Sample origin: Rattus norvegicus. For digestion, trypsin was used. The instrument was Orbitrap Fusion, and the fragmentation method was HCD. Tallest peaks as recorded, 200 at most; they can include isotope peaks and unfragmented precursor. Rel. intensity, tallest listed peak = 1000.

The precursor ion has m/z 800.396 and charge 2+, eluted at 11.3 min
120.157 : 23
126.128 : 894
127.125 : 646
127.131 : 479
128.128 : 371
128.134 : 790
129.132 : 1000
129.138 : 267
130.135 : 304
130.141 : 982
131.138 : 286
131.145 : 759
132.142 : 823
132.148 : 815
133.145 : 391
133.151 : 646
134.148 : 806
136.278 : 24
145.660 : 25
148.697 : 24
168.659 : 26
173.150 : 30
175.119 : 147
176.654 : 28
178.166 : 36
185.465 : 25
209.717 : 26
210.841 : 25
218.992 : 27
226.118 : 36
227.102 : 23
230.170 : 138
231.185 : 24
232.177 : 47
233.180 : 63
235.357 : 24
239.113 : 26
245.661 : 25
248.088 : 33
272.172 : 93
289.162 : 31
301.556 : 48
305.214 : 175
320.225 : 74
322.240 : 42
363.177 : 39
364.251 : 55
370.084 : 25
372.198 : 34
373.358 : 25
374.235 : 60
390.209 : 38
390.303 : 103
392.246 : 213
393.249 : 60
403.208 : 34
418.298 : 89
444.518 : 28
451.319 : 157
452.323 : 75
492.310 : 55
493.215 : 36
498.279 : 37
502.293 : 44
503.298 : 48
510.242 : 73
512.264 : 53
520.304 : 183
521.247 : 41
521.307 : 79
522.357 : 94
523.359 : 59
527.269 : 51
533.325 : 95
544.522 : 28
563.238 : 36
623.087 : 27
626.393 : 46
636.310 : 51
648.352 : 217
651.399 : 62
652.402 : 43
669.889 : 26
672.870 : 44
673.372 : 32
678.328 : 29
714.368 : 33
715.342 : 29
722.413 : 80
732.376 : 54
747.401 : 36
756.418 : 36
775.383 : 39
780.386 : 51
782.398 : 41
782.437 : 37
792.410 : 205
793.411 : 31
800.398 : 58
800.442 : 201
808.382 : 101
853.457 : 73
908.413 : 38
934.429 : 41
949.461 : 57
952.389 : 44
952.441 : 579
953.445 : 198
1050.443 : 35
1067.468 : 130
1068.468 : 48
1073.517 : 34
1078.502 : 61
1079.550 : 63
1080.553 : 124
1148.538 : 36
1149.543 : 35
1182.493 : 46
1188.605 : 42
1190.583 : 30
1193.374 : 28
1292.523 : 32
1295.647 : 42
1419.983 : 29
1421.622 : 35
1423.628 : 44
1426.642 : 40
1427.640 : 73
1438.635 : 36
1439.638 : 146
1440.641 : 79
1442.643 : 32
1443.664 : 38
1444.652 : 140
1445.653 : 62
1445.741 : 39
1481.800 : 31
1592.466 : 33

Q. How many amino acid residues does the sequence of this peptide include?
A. Residues: 11.

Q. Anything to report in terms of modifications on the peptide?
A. Yes, it is modified: a TMTpro tag on the N-terminus and carbamidomethylation on C4.

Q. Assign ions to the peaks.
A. y(1) (175.12), y(2) (289.16), y(3) (390.21), y(4) (527.27), y(7) (792.41), y(8) (952.44), y(9) (1067.47), y(10) (1182.49), b(1) (418.30), b(2) (533.33), b(3) (648.35), b(4) (808.38), b(7) (1073.52), y(3)-H2O (372.20), y(4)-NH3 (510.24), y(6)-NH3 (678.33), y(7)-NH3 (775.38), y(8)-H2O (934.43), y(9)-NH3 (1050.44), a(1) (390.30), a(4) (780.39), p^2+ (800.40), int PPAH (403.21), int PAHTN (521.25), whole tag (305.21), reporter ion (126.13), reporter ion (127.13), reporter ion (127.13), reporter ion (128.13), reporter ion (128.13), reporter ion (129.13), reporter ion (129.14), reporter ion (130.14), reporter ion (130.14), reporter ion (131.14), reporter ion (131.15), reporter ion (132.14), reporter ion (132.15), reporter ion (133.15), reporter ion (133.15), reporter ion (134.15), y(7) M+1 (793.41), y(8) M+1 (953.45), y(9) M+1 (1068.47)

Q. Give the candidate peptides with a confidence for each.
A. [TMTpro]-LDDC[Carbamidomethyl]PPAHTNR
How sure: 99%
Lower-ranked matches: none close

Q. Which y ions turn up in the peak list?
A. y1, y2, y3, y4, y7, y8, y9 and y10.